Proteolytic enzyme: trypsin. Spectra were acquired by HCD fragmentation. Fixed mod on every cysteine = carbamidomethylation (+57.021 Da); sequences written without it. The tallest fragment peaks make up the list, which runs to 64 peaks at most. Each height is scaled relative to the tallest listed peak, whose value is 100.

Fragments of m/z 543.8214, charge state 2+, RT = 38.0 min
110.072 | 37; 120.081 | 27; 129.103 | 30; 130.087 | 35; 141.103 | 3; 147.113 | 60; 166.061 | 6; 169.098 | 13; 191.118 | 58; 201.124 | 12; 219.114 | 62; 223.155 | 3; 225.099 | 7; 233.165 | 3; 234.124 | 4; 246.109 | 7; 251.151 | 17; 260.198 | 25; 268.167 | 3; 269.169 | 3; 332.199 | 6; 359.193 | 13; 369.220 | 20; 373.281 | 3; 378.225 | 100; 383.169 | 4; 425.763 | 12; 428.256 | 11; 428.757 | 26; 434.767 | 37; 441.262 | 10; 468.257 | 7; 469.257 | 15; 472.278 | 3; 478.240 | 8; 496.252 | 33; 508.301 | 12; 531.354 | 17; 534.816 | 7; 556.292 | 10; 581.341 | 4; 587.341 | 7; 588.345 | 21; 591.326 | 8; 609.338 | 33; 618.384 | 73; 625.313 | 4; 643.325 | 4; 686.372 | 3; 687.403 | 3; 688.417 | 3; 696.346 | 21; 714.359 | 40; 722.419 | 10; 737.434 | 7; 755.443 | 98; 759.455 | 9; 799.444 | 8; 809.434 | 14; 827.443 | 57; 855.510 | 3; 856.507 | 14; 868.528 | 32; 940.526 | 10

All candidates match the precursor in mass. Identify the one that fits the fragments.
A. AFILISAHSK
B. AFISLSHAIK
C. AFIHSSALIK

Best fit: C
Counting the matched b and y ions gives 9 for A, 11 for B and 18 for C.

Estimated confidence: near certain
Explained peaks: imm H = 110.072, imm F = 120.081, y1-18 = 129.103, y1-17 = 130.087, y1 = 147.113, a2 = 191.118, b2 = 219.114, int IH-28 = 223.155, int HS = 225.099, int SSA = 246.109, int IH = 251.151, y2 = 260.198, b3 = 332.199, int SSAL = 359.193, y7-18(2+) = 369.220, y3 = 373.281, y7(2+) = 378.225, int HSSA = 383.169, y8-18(2+) = 425.763, y8(2+) = 434.767, a4 = 441.262, b4 = 469.257, y9(2+) = 508.301, y5 = 531.354, prec-18(2+) = 534.816, b5 = 556.292, y6 = 618.384, b6-18 = 625.313, b6 = 643.325, b7-18 = 696.346, b7 = 714.359, y7-18 = 737.434, y7 = 755.443, a8 = 799.444, b8-18 = 809.434, b8 = 827.443, y8 = 868.528, b9 = 940.526